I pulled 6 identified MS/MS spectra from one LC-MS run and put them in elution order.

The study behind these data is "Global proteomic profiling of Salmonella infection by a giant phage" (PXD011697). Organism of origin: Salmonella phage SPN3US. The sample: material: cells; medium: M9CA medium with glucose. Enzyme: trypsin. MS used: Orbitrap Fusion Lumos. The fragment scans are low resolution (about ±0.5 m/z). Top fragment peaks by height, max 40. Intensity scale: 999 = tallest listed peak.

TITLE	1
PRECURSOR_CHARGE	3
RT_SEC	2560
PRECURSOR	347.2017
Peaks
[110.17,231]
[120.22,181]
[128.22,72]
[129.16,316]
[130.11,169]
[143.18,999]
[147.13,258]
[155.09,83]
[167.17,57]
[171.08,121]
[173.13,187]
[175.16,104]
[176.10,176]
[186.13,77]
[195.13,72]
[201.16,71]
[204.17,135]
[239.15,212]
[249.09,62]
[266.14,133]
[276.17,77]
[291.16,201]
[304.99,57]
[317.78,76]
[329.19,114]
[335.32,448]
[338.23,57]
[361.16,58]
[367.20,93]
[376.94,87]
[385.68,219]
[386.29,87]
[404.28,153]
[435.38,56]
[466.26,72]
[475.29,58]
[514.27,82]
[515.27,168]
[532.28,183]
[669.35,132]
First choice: GLVTHQLSGK, probability 0.99
Formula: C45H78N14O14
Error: +1.0 ppm
Cleavages seen: 8 of 9
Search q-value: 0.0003
Peak identities:
a2 143.18
y6(2+) 335.32
y1-H2O 129.16
y1 147.13
immonium H 110.17
y7(2+) 385.68
y3 291.16
y5 532.28
y5-NH3 515.27
y4 404.28
y2 204.17
y6 669.35
b2 171.08
y5-H2O 514.27
y8(2+) 435.38

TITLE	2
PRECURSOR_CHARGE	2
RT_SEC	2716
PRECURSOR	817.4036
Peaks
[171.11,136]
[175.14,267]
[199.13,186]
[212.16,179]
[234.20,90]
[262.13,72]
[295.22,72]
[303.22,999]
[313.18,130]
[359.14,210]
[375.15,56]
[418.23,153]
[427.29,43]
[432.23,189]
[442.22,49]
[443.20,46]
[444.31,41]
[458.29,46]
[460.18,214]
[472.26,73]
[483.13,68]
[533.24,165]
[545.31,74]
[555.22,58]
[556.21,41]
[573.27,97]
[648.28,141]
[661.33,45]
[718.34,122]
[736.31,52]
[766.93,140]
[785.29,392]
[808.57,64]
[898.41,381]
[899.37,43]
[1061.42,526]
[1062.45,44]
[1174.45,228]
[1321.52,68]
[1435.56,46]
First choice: TPNFLYLHDDDKR, probability 0.99
Formula: C73H108N20O23
Error: +1.9 ppm
Cleavages seen: 12 of 12
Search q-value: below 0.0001
Peak identities:
y2 303.22
y8 1061.42
y6 785.29
y7 898.41
y1 175.14
y9 1174.45
b4 460.18
a4 432.23
b2 199.13
y4 533.24
y3 418.23
y5 648.28
y12(2+) 766.93
a2 171.11
b3 313.18
b6-H2O or y11(2+) 718.34
b5 573.27
a5 545.31
b3-H2O 295.22
y10 1321.52
precursor-H2O(2+) 808.57
b5-H2O 555.22
b6 736.31
b4-H2O 442.22
y11 1435.56
y10(2+) 661.33
y8 13C 1062.45
y7 13C 899.37

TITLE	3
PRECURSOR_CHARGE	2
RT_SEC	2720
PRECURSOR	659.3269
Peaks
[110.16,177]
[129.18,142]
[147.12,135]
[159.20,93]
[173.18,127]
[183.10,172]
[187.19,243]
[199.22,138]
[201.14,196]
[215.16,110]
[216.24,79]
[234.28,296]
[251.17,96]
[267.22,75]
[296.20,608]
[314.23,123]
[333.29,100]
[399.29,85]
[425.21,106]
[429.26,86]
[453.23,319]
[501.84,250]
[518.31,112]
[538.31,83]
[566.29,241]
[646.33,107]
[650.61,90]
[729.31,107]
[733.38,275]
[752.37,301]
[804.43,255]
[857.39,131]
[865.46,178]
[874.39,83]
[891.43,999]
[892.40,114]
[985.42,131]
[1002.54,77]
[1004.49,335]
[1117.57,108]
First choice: DAEHIYQQVSK, probability 0.99
Formula: C57H88N16O20
Error: +2.4 ppm
Cleavages seen: 9 of 10
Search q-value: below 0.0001
Peak identities:
b4 453.23
y6 752.37
y2 234.28
y8(2+) 501.84
b2 187.19
b5 566.29
y7 865.46
immonium H 110.16
y1-H2O 129.18
y1 147.12
b8 985.42
b7 857.39
b6 729.31
a4 425.21
y3 333.29
a2 159.20
precursor-H2O(2+) 650.61
b7(2+) 429.26
a5 538.31
y8 1002.54

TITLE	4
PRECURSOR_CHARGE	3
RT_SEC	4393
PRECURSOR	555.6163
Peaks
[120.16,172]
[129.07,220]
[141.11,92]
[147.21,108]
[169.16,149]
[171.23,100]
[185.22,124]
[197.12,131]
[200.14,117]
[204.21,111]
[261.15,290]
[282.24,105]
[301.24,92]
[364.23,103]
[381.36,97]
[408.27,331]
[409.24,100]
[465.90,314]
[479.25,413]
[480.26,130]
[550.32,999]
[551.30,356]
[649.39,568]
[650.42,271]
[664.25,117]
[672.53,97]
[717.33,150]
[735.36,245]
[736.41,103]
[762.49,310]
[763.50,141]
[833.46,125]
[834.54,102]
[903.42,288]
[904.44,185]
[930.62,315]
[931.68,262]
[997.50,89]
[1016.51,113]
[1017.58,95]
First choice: AGATSEM[+15.9949]APALVAAFGGK, probability 0.99
Formula: C72H117N19O24S
Error: +1.9 ppm
Cleavages seen: 14 of 17
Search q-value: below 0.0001
Peak identities:
y6 550.32
y7 649.39
y5 479.25
y6 13C 551.30
y4 408.27
y10 930.62
y10(2+) 465.90
y8 762.49
y3 261.15
b10 903.42
y7 13C 650.42
b8 735.36
b2 129.07
b10 13C 904.44
immonium F 120.16
b8-H2O 717.33
y8 13C 763.50
y5 13C 480.26
y9 833.46
b7 664.25
b3 200.14
b11 1016.51
y2 204.21
y1 147.21
b8 13C 736.41
y4 13C 409.24
b4 301.24

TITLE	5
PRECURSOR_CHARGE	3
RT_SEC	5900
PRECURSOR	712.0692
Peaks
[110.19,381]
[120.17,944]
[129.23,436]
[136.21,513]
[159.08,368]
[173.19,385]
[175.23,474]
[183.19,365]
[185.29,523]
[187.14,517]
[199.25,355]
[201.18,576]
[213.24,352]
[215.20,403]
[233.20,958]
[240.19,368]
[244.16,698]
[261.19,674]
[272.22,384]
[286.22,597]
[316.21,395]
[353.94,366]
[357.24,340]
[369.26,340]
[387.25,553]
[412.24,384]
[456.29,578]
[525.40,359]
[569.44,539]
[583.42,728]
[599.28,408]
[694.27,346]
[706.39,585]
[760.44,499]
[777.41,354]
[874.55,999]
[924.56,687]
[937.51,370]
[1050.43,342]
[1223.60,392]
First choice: ADVTPADKLWIFAHLLAPR, probability 0.99
Formula: C101H156N26O25
Error: +5.7 ppm
Cleavages seen: 9 of 18
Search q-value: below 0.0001
Peak identities:
y15(2+) 874.55
immonium F 120.17
y15(3+) 583.42
y8 924.56
b3 286.22
y4 or b9(2+) 456.29
b4 387.25
y5 569.44
b2 187.14
y1 175.23
y2 272.22
immonium H 110.19
immonium W 159.08
y6(2+) 353.94
y7 777.41
b4-H2O 369.26

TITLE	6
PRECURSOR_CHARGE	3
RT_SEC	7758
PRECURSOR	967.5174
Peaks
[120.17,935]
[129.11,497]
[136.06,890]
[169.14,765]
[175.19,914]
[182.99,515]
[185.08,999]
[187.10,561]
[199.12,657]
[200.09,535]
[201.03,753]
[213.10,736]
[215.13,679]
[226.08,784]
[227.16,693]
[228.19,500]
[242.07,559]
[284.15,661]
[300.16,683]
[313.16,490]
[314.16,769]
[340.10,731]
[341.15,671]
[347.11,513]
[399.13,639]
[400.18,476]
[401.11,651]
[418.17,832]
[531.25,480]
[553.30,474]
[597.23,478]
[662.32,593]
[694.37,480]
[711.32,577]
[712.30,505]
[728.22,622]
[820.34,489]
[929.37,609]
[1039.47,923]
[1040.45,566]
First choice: IVLM[+15.9949]HTPAVLTETVADTVM[+15.9949]ALMLATAR, probability 0.85; alternatively something unlisted, probability 0.15
Formula: C126H218N32O39S3
Error: +2.8 ppm
Cleavages seen: 7 of 26
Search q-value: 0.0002
Peak identities:
a2 185.08
y1 175.19
y4 418.17
b2 213.10
y6 662.32
b6 711.32
y3 347.11
y5 531.25